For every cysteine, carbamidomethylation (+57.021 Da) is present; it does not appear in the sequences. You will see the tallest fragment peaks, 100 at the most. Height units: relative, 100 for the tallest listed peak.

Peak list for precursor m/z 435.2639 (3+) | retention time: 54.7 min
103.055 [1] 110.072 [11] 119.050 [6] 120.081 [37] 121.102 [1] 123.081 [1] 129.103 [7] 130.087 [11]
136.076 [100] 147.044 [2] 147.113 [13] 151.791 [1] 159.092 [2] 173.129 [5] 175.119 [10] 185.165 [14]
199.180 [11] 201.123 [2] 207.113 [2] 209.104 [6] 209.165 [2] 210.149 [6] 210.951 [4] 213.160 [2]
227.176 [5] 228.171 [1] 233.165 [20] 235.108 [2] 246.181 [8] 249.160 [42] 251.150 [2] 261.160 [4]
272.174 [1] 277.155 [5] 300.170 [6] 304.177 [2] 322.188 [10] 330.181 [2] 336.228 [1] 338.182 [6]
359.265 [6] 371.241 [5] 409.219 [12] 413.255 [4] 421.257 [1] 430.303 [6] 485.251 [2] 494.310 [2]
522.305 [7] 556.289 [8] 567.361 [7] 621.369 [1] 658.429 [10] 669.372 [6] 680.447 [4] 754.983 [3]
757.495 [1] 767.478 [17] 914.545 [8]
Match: YLLFSLHAIVK (99%)
PTMs: none
Formula: C65H102N14O14
Intensity explained: 80%
Protein match: FAST kinase domain-containing protein 2, mitochondrial (FASTKD2, Q9NYY8)
Organism: Homo sapiens
Neutral mass: 1302.770 Da
Peak identities: 147.113 (y1) | 246.181 (y2) | 359.265 (y3) | 430.303 (y4) | 567.361 (y5) | 680.447 (y6) | 767.478 (y7) | 914.545 (y8) | 277.155 (b2) | 129.103 (y1-H2O) | 130.087 (y1-NH3) | 228.171 (y2-H2O) | 249.160 (a2) | 173.129 (internal SL-CO) | 185.165 (internal IV-CO) | 199.180 (internal LL-CO) | 201.123 (internal SL) | 207.113 (internal FS-CO) | 209.104 (internal HA) | 213.160 (internal IV) | 227.176 (internal LL) | 233.165 (internal LF-CO) | 235.108 (internal FS) | 251.150 (internal LH) | 261.160 (internal LF) | 322.188 (internal LHA) | 338.182 (internal SLH) | 409.219 (internal SLHA) | 421.257 (internal HAIV) | 485.251 (internal FSLH) | 110.072 (imm. H) | 120.081 (imm. F) | 136.076 (imm. Y)

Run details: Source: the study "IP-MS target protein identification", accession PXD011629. Antibody cross-linked to CNBr-activated Sepharose 4B, pull-down from membrane or nuclear extracts; target band excised from Coomassie-stained SDS-PAGE, in-gel digested; LC-MS/MS on Q Exactive or LTQ Orbitrap Velos. Protein cleavage by trypsin. Ion dissociation was performed by HCD.